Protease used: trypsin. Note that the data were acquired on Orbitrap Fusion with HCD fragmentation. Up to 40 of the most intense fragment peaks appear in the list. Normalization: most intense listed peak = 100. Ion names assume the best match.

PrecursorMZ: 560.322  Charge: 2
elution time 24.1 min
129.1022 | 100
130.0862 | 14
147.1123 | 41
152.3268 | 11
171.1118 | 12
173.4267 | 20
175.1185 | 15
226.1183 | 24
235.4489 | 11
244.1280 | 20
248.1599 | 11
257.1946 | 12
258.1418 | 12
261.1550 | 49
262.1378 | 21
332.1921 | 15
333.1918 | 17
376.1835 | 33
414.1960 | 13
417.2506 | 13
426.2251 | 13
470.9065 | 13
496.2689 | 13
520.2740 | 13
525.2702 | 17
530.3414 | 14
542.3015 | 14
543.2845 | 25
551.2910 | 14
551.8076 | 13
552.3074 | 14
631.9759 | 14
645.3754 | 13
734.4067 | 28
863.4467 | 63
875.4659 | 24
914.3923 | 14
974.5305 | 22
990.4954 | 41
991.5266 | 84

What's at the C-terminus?
Lysine, symbol K.

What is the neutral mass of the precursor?
From (m/z − 1.00728) × 2 we get 1118.629 Da.

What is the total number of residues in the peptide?
10 amino acid residues.

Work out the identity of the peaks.
- 147.1123: y1 +K
- 261.1550: y2 +N
- 332.1921: y3 +A
- 520.2740: y5 +ST
- 734.4067: y7 +TI
- 863.4467: y8 +E
- 991.5266: y9 +K
- 496.2689: y9^2
- 257.1946: b2 +KK
- 129.1022: y1-H2O
- 130.0862: y1-NH3
- 244.1280: y2-NH3
- 974.5305: y9-NH3
- 551.8076: p-NH3^2
- 258.1418: internal-KE
- 552.3074: p-NH3^2 iso1

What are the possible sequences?
KKETISTANK (high)

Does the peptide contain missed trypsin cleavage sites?
The sequence shows 2: after K1 and K2.

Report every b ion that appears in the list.
b2.

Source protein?
Kinetochore protein Spc25 (SPC25, Q9HBM1), residues 113 to 122.

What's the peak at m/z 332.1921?
What appears at m/z 332.1921 is y3, namely the last 3 residues (ANK), charge 1+.